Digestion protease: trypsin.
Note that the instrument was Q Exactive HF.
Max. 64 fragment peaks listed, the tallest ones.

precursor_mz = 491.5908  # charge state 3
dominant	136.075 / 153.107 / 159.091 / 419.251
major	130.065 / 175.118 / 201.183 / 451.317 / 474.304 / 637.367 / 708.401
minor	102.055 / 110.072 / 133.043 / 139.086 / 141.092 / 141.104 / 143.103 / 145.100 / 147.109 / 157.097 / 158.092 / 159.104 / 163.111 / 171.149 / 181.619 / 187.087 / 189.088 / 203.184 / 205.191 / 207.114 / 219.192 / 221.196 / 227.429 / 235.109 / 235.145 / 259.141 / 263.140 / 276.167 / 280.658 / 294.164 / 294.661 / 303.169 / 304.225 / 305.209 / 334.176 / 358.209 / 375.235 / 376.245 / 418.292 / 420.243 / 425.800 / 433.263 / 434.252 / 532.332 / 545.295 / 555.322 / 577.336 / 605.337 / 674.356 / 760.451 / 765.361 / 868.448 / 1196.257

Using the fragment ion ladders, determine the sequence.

The precursor has m/z 491.5908 and charge 3+, which gives a neutral mass of 1471.751 Da.

Take water plus a proton (19.018) as the start and read the y series from the C-terminus:
y1 175.118: +156.100 = R
y2 276.167: +101.049 = T
y3 375.235: +99.068 = V
y4 474.304: +99.069 = V
y5 637.367: +163.063 = Y
y6 708.401: +71.034 = A
y7 868.448: +160.047 = C(+57.02)
Final y -> MH+: 604.31 = perhaps H + Y, or N + W, after taking off the terminal +304.21 (order unknown)

b series, N-terminal residue first, counted from a proton (1.007):
b1 419.251: +418.244 = N with the terminal +304.21
b2 605.337: +186.086 = W
b3 765.361: +160.024 = C(+57.02)

Matched to [iTRAQ8plex]-NWC[Carbamidomethyl]AYVVTR, 1471.755 Da calc.

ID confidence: 99%
Peak labels:
ion	m/z
C(cam) immonium	133.04
Y immonium	136.08
y1-NH3	158.09
W immonium	159.09
y1	175.12
AY-CO internal	207.11
AY internal	235.11
YV-CO internal	235.15
y2-NH3	259.14
YV internal	263.14
y2	276.17
AYV internal	334.18
y3-NH3	358.21
y3	375.24
b1	419.25
y4	474.30
a2	577.34
b2	605.34
y5	637.37
y6	708.40
b3	765.36
y7	868.45